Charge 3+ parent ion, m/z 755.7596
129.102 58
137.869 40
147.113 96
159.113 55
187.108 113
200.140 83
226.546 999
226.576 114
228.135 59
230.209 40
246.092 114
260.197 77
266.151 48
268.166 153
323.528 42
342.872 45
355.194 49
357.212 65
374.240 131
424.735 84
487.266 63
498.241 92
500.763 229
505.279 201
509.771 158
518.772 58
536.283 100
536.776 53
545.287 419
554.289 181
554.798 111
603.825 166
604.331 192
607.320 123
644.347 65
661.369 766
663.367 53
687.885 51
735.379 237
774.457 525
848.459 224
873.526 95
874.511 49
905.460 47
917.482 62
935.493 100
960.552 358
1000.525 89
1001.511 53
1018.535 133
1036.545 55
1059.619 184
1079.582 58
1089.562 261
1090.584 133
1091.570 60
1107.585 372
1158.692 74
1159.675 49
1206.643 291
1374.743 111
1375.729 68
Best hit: NIEHLQISTAVVSVLGVMNLK
Probability correct: 0.99
Formula: C100H173N27O30S
Mass error: +0.3 ppm
Matched intensity: 70%
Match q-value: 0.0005
Protein: Uncharacterized protein (SAMN02745226_00741, A0A1M7SCH4)
Protein positions: 99-119
Organism: Fervidobacterium gondwanense
Observed mass: 2264.257 Da
Stretches of unproven order: N1-I2, E3-L5, G16-V17
Explained peaks: 661.37 = y6, 774.46 = y7, 545.29 = b10-18^2+, 1107.59 = b10, 960.55 = y9, 1206.64 = b11, 1089.56 = b10-18, 735.38 = b6, 848.46 = b7, 505.28 = y4, 604.33 = b11^2+ M+1, 1059.62 = y10, 554.29 = b10^2+, 603.83 = b11^2+, 509.77 = b9-18^2+, 1018.54 = b9-18, 374.24 = y3, 607.32 = b5, 246.09 = int. MN, 187.11 = int. VS, 1374.74 = b13-18, 935.49 = b8, 147.11 = y1, 873.53 = y8, 424.74 = b7^2+, 200.14 = a2, 260.20 = y2, 1158.69 = y11, 1375.73 = b13-17, 644.35 = y6-17, 357.21 = y3-17, 917.48 = b8-18, 228.14 = b2, 129.10 = y1-18, 1079.58 = a10, 518.77 = b9^2+, 159.11 = int. VS-28, 1036.55 = b9

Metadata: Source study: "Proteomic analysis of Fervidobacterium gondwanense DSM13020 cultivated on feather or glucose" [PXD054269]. Species: Fervidobacterium gondwanense DSM 13020. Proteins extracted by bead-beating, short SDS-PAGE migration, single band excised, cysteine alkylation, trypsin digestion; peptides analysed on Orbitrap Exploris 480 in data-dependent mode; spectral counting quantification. Conditions of this sample: strain: DSM 13020; genome: CP126501. The digesting enzyme was trypsin. Acquisition instrument: Orbitrap Exploris 480.